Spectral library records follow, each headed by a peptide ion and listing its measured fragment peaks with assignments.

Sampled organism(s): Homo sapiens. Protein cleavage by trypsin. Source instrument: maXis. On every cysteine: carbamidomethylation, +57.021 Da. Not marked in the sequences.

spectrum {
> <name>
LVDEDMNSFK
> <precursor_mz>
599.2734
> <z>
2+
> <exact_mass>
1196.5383
M/Z,Abund,Annotation
288.203,37,
327.167,41,
341.098,59,
344.180,33,
345.403,35,
357.178,36,
413.164,60,
418.236,33,
448.145,39,int DMNS
455.188,37,
487.773,59,
507.205,46,
510.764,64,
514.249,36,
523.280,43,
538.265,54,
541.160,34,
552.168,51,
567.279,75,
568.237,34,
574.952,50,
578.252,67,
579.750,69,
590.287,94,
624.203,36,
626.296,143,y5
649.294,78,
664.203,56,
664.865,82,
667.336,68,
670.262,32,
697.798,36,
720.386,46,
723.294,42,
725.809,60,
741.318,111,y6
746.360,33,
748.285,38,
754.866,53,
760.452,35,
763.376,40,
768.274,60,
774.301,43,
778.356,59,
779.299,36,
813.457,57,
843.370,42,
850.922,99,
870.361,71,y7
899.415,46,
906.821,41,
932.459,36,
968.361,44,y8-NH3
985.394,1000,y8
986.520,48,
987.386,80,
1009.511,34,
1014.459,56,
1084.454,79,y9
1086.467,119,
1126.421,55,
1140.410,63,
1196.657,496,
1200.503,203,
}
Confidence: 90%